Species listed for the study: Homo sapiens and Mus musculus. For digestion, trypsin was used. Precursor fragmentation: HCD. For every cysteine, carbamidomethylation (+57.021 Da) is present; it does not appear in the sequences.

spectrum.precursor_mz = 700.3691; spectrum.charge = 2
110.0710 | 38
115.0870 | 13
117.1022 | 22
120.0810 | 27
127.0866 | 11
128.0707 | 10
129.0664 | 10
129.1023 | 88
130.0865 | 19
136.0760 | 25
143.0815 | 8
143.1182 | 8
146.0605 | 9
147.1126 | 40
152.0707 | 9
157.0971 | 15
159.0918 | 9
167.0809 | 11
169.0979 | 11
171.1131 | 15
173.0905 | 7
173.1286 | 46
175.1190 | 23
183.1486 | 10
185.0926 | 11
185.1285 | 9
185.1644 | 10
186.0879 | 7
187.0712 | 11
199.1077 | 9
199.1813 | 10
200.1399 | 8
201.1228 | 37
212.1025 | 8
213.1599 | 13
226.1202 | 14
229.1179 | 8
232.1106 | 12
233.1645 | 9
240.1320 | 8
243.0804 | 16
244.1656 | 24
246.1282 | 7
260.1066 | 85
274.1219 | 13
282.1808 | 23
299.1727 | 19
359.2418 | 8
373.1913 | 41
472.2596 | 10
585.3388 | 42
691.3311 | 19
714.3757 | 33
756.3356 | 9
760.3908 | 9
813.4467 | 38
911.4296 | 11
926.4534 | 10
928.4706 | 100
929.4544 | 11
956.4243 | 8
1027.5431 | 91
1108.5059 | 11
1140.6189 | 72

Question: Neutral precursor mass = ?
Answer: Neutral mass: 1398.724 Da; formula: (m/z − 1.00728) × 2.

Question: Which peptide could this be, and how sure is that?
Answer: {"VCLVDVEPEALR": "90%"}

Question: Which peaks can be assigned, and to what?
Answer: 928.4706 y8 | 1027.5431 y9 | 260.1066 b2 | 1140.6189 y10 | 585.3388 y5 | 373.1913 b3 | 813.4467 y7 | 201.1228 int(VE-CO) | 714.3757 y6 | 175.1190 y1 | 274.1219 int(CL) | 213.1599 int(LV) | 232.1106 a2 | 185.1644 int(LV-CO) | 472.2596 b4 | 185.1285 int(AL) | 229.1179 int(VE) | 359.2418 y3 | 246.1282 int(CL-CO)

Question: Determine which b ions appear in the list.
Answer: b2, b3 and b4.

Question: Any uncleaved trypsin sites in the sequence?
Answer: No site was missed.

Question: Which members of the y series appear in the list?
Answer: y1, y3, y5, y6, y7, y8, y9 and y10.

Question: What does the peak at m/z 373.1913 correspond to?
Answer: m/z 373.1913, ion b3, the first 3 residues (VCL), charge 1+.